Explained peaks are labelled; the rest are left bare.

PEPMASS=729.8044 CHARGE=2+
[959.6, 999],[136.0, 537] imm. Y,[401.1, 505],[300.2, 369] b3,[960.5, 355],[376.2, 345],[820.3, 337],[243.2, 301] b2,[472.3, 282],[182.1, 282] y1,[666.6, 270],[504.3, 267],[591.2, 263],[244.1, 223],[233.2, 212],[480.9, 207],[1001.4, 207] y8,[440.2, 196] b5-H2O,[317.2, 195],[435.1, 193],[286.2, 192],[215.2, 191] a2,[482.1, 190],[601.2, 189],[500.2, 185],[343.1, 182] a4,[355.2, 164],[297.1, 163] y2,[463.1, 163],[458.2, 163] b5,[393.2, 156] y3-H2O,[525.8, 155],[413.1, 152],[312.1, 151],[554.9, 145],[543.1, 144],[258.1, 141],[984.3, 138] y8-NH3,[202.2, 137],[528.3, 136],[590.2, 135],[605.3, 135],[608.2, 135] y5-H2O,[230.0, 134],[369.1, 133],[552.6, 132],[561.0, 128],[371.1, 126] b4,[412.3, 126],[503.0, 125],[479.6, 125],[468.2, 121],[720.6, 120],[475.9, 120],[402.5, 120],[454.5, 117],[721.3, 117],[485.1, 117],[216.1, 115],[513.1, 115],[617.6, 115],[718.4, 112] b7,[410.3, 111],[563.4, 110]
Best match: IEGASPYDQSNDY, 99%
Modified residues: none
Molecular formula: C62H87N15O26
Theoretical neutral mass: 1457.5947 Da
Precursor error: -0.3 ppm
Share of listed intensity explained: 26%
Cleavages seen: 7 of 12
Protein: cellulase (Ccel_1648, B8I2K6)
Observed mass: 1457.594 Da

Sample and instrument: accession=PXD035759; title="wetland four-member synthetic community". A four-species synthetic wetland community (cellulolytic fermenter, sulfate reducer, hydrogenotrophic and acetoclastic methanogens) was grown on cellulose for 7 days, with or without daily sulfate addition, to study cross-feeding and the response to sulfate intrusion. Protein digestion was performed with trypsin. MS instrument: LTQ Orbitrap Elite | fragmentation: HCD. Fragments were measured at unit resolution, so match them within 0.5 m/z.